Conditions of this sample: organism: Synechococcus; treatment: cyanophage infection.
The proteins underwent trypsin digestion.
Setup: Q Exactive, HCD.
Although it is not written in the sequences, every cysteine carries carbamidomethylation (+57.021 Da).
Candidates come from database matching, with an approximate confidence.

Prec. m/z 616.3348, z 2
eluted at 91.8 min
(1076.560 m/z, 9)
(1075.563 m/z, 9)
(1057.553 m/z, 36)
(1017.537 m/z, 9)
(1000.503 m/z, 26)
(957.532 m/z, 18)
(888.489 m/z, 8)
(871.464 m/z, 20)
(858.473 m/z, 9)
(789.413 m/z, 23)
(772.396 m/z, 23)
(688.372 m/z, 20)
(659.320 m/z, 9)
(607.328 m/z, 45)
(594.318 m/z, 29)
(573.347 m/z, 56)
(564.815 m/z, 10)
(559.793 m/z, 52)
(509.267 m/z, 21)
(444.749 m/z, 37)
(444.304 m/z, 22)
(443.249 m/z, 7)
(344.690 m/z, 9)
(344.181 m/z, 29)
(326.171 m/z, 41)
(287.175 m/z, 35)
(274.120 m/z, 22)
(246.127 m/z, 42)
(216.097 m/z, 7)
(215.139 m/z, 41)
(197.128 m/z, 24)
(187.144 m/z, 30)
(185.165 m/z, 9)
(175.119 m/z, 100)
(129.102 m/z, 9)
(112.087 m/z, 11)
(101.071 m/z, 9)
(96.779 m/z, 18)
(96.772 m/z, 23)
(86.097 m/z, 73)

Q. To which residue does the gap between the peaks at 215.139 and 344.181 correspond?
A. Observed difference: 129.042. Matching residue: glutamate (E). Residue mass: 129.043.

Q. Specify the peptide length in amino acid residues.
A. It contains 10 residues.

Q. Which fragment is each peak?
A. 175.119 is y1+ +R | 444.304 is y3+ +LR | 573.347 is y4+ +E | 688.372 is y5+ +D | 344.690 is y5++ | 789.413 is y6+ +T | 888.489 is y7+ +V | 444.749 is y7++ | 1017.537 is y8+ +E | 509.267 is y8++ | 559.793 is y9++ +T | 215.139 is b2+ +IT | 344.181 is b3+ +E | 443.249 is b4+ +V | 659.320 is b6+ +TD | 1057.553 is b9+ +ELR | 772.396 is y6-NH3+ | 871.464 is y7-NH3+ | 1000.503 is y8-NH3+ | 197.128 is b2-H2O+ | 326.171 is b3-H2O+ | 187.144 is a2+ | 607.328 is parent-H2O++ | 86.097 is imm. L/I | 112.087 is imm. R-NH3

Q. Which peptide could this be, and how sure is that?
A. ITEVTDELRR (prob. 0.99)

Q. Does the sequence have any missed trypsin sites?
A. The peptide has 1, after R9.

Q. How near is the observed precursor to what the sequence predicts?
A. Computed m/z 616.3357, giving -1.4 ppm error.

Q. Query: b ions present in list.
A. b2, b3, b4, b6 and b9.

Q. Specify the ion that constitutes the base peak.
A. m/z 175.119 is y1+: the last residue (R), charge 1+.